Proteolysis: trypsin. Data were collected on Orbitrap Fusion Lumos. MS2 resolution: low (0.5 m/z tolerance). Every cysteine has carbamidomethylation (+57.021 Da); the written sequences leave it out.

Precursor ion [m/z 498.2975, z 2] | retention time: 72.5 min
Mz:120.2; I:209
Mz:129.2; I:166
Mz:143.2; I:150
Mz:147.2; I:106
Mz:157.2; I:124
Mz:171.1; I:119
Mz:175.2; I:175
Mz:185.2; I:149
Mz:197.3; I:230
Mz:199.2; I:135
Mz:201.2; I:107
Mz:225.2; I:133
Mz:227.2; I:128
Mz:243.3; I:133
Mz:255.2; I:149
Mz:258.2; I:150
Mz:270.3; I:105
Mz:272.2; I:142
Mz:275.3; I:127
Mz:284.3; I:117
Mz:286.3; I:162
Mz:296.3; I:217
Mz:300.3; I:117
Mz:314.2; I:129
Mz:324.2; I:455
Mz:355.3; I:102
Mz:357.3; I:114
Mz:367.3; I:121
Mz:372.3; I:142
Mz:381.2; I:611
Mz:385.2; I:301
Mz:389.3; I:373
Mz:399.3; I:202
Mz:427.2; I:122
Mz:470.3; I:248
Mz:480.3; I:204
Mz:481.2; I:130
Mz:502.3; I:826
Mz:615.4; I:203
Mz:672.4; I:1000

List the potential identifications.
[Gln->pyro-Glu]-QLVGLLNQK
Confidence: confident

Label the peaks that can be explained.
y6: 672.4
y4: 502.3
b4: 381.2
b3: 324.2
y3: 389.3
a2: 197.3
a3: 296.3
y5: 615.4
y3-NH3: 372.3
b2: 225.2
y2: 275.3
y1: 147.2